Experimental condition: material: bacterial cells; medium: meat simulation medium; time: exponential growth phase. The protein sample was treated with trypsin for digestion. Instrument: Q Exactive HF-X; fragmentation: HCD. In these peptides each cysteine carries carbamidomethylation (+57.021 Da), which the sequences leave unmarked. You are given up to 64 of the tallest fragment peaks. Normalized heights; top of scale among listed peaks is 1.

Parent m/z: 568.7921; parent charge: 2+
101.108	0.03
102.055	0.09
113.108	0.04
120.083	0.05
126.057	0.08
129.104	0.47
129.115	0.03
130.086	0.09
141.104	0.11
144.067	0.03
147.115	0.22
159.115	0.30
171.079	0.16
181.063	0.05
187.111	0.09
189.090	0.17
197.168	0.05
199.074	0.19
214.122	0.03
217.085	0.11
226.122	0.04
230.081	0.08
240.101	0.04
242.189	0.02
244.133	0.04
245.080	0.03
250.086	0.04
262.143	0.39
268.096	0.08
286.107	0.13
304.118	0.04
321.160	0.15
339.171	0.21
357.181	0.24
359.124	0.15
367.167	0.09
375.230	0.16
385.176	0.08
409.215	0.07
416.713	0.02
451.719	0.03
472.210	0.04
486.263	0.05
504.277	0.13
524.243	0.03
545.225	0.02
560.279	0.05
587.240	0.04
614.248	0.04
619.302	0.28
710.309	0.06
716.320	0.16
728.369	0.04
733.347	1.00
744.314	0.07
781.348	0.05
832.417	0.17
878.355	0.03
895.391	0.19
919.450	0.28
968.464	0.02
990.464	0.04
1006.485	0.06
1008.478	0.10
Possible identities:
1) KINAGEDFDK, probability 99%
PTMs: none
Theoretical neutral mass: 1135.5510 Da
Error: +16.4 ppm
Intensity explained: 27%
Backbone bonds with an ion: 8 of 9
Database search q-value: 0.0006
From protein: Foldase protein PrsA (prsA, A0AAW9K2S6)
Location: 159-168
Organism: Carnobacterium maltaromaticum
Observed mass: 1135.570 Da
Specificity: one end was not made by the enzyme
Residues whose order the peaks leave open: G5-E6
Fragment ions: a1+ at 101.108, immonium E at 102.055, immonium F at 120.083, y1-H2O+ at 129.104, y1-NH3+ at 130.086, y1+ at 147.115, b2+ at 242.189, y2-H2O+ at 244.133, y2+ at 262.143, y3+ at 409.215, y4+ at 524.243, precursor-NH3++ at 560.279, y6+ at 710.309, b7+ at 728.369, y7+ at 781.348, y8+ at 895.391, b9+ at 990.464, y9+ at 1008.478